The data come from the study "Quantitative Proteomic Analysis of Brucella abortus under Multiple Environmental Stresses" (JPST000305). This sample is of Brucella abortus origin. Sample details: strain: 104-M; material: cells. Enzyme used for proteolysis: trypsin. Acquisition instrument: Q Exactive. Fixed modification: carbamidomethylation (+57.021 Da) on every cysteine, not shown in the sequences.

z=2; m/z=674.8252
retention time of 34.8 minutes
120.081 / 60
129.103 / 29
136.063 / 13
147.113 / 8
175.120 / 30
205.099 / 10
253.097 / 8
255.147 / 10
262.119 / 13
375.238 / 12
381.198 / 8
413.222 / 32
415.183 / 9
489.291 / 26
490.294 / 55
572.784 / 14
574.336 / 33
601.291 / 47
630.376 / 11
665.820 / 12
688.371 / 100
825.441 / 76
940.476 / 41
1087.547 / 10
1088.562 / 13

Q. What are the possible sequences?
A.
#1 FGGFDHNAQSLR (prob. 99%)

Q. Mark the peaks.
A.
- 688.371: y6
- 825.441: y7
- 120.081: Imm-F
- 601.291: y11 2+
- 940.476: y8
- 574.336: y5
- 413.222: y7 2+
- 175.120: y1
- 572.784: y10 2+
- 262.119: b3
- 665.820: precursor-H2O 2+
- 375.238: y3
- 1087.547: y9
- 205.099: b2
- 253.097: internal DH